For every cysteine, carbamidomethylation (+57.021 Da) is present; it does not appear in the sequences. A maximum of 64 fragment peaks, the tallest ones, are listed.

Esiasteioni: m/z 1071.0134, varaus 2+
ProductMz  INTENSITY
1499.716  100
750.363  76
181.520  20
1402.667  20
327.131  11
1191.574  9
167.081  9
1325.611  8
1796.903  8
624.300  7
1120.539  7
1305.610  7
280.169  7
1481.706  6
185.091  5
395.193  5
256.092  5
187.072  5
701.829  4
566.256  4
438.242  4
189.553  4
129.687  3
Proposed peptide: DASAPSLPPNAGEETLAMVDR
Probability correct: 90%
Also possible: nothing close
Molecular formula: C89H145N25O34S
Intensity explained: 85%
Bond coverage: 7 of 20
Taxon: Toxoplasma gondii
Stretches of unproven order: D1-A2, S3-A4, P5-L7, G12-R21
Annotation: 1120.54 -> y10 | 1191.57 -> y11 | 1305.61 -> y12 | 1402.67 -> y13 | 701.83 -> y13 2+ | 1499.72 -> y14 | 750.36 -> y14 2+ | 1796.90 -> y17 | 187.07 -> b2 | 1481.71 -> y14-H2O | 256.09 -> b3-H2O | 327.13 -> b4-H2O | 624.30 -> b7-H2O | 167.08 -> internal PS-H2O | 185.09 -> internal PS | 566.26 -> internal PPNAGE

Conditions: Source species: Toxoplasma gondii ME49. The sample: strain: ME49; extract: in-gel tryptic digest. Protein cleavage by trypsin. Source instrument: Orbitrap Eclipse.